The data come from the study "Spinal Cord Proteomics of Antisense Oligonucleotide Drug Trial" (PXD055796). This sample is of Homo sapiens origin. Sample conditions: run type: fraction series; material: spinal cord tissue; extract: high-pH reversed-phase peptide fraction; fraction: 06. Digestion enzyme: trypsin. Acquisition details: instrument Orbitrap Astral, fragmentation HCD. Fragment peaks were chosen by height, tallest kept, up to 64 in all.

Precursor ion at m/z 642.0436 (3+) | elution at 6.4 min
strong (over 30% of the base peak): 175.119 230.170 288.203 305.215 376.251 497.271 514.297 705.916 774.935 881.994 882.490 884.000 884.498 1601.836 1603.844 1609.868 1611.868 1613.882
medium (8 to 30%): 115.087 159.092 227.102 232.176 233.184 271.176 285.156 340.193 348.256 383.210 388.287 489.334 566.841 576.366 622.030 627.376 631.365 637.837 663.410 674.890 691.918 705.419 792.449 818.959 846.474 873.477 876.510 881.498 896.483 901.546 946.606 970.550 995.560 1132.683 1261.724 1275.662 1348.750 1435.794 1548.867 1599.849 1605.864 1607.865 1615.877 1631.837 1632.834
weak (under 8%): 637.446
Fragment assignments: 175.12 = y1+ +R; 288.20 = y2+ +I; 514.30 = y4+ +PE; 946.61 = y5+ +K[+304.2071]; 1132.68 = y6+ +W; 566.84 = y6++; 1261.72 = y7+ +E; 631.37 = y7++; 1348.75 = y8+ +S; 674.89 = y8++; 1435.79 = y9+ +S; 1548.87 = y10+ +L; 774.94 = y10++; 376.25 = b1+ +[+304.2071]-A; 489.33 = b2+ +L; 576.37 = b3+ +S; 663.41 = b4+ +S; 792.45 = b5+ +E; 705.92 = b7++ +WK[+304.2071]; 818.96 = b9++ +PE; 271.18 = y2-NH3+; 497.27 = y4-NH3+; 348.26 = a1+; 159.09 = immonium W; 305.22 = tag ion
Candidate peptides:
* [+304.2071]-ALSSEWK[+304.2071]PEIR: secure, 99%
Modified residues: a TMTpro tag on the N-terminus and a TMTpro tag on K7
Formula: C75[13C]14H144N18[15N]4O24
Error: +0.8 ppm
Explained intensity: 43%
Backbone bonds with an ion: 9 of 10
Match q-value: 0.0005
Protein match: Neural cell adhesion molecule 1 (NCAM1, P13591)
Organism: Homo sapiens
Neutral mass: 1923.109 Da
Order not fixed by the main ion series: P8-E9